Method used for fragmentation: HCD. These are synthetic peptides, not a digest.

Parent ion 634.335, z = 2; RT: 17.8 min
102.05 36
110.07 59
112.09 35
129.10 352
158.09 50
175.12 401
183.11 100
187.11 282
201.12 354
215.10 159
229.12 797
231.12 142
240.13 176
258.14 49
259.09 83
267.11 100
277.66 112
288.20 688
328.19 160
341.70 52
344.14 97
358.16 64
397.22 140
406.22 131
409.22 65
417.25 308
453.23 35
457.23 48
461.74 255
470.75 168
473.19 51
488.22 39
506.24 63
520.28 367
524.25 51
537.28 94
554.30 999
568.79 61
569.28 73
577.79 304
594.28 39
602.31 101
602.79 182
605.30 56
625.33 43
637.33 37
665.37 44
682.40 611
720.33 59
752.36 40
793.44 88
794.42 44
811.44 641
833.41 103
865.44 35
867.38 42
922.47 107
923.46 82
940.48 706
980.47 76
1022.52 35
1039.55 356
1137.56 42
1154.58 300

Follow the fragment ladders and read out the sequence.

Precursor neutral mass is 1266.655 Da (m/z 634.335, charge state 2+).

y-ion ladder, read starting at the C-terminus, from H2O plus a proton (19.018):
y1 175.12: +156.10 = R
y2 288.20: +113.08 = L/I
y3 417.25: +129.05 = E
y4 554.30: +137.05 = H
y5 682.40: +128.10 = K
y6 811.44: +129.04 = E
y7 940.48: +129.04 = E
y8 1039.55: +99.07 = V
y9 1154.58: +115.03 = D
From the end of the y ladder to the whole peptide (MH+): 113.08 = L/I

b series, N-terminal end first, starting from the mass of a proton (1.007):
b2 229.12: +228.11 = a gap consistent with D + L/I, or E + V, or M + P
b3 328.19: +99.07 = V
b4 457.23: +129.04 = E
b 980.47: +523.24 = a gap (residues unknown)
The gap from the last b ion to the whole peptide (MH+, less water) is 269.18, which corresponds to a gap consistent with L/I + R

The sequence assigned to this spectrum is IDVEEKHELR, and its computed mass is 1266.657 Da. The ladders do not distinguish L from I.

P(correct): 99%
Ions assigned: 102.05 Imm-E, 110.07 Imm-H, 112.09 Imm-R-NH3, 158.09 y_1-NH3, 175.12 y_1, 187.11 int. DV-CO, 201.12 a_2, 215.10 int. DV, 229.12 b_2, 240.13 int. EK-H2O, 258.14 int. EK, 259.09 int. EE, 267.11 int. HE, 288.20 y_2, 328.19 b_3, 341.70 y_5^2, 344.14 int. DVE, 397.22 y_6-H2O^2, 406.22 y_6^2, 417.25 y_3, 457.23 b_4, 461.74 y_7-H2O^2, 470.75 y_7^2, 473.19 int. DVEE, 520.28 y_8^2, 524.25 int. EEKH, 537.28 y_4-NH3, 554.30 y_4, 568.79 y_9-H2O^2, 569.28 y_9-NH3^2, 577.79 y_9^2, 625.33 prec-H2O^2, 665.37 y_5-NH3, 682.40 y_5, 793.44 y_6-H2O, 794.42 y_6-NH3, 811.44 y_6, 833.41 b_7-H2O, 922.47 y_7-H2O, 923.46 y_7-NH3, 940.48 y_7, 980.47 b_8, 1022.52 y_8-NH3, 1039.55 y_8, 1137.56 y_9-NH3, 1154.58 y_9